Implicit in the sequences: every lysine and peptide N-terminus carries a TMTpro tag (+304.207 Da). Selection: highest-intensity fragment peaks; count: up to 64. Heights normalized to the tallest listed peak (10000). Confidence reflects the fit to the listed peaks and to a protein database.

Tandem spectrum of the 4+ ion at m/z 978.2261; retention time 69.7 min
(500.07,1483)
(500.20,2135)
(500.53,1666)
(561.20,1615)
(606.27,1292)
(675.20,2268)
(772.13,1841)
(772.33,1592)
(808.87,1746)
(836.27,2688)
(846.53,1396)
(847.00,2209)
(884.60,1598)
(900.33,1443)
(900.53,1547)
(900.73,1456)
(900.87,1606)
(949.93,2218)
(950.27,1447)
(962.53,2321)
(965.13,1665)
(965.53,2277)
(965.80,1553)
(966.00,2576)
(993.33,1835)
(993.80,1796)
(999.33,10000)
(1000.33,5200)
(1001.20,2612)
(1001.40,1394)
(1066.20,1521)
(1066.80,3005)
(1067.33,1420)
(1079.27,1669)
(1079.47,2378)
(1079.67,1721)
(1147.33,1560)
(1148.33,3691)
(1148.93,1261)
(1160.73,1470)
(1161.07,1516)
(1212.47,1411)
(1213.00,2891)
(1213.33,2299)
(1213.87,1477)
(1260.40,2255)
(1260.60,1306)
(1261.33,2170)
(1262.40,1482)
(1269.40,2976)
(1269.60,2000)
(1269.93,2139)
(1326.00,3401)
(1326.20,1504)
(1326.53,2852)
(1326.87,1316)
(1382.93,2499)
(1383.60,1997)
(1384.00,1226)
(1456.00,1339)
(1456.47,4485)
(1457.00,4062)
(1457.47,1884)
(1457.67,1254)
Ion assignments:
561.20: y4
675.20: y5 +N
999.33: y8 +PNL
500.20: y8 2+
1260.40: y10 +NM(+15.99)
606.27: b3 +ADN(+0.98)
772.33: b8 2+
836.27: b9 2+ +Q
900.53: b10 2+ +Q
1066.80: b13 2+ +NAF
1148.33: b14 2+ +Y
1212.47: b15 2+ +E
1269.40: b16 2+ +I
1326.00: b17 2+ +L
1382.93: b18 2+ +N
1456.47: b19 2+ +M(+15.99)
1000.33: y8 13C
Sequences that fit:
- ADN(+0.98)NFN(+0.98)KEQQNAFYEILNM(+15.99)PNLNEEQR | 30%
- ADN(+0.98)N(+0.98)FNKEQQNAFYEILNM(+15.99)PNLNEEQR | 30%
- ADN(+0.98)NFNKEQ(+0.98)QNAFYEILNM(+15.99)PNLNEEQR | 10%
- ADNN(+0.98)FN(+0.98)KEQQNAFYEILNM(+15.99)PNLNEEQR | 5%
Too few site-determining ions to place the modification firmly.
Measured neutral mass: 3908.875 Da

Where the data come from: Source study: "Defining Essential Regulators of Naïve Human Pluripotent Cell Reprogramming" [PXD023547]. Organism of origin: Homo sapiens. Experimental condition: material: pluripotent stem cell chromatin; extract: anti-PCGF3+5 chromatin immunoprecipitation (RIME). Proteins were subjected to digestion with trypsin. Instrument: Orbitrap Fusion Lumos; fragmentation: CID. Fragment tolerance: 0.5 m/z.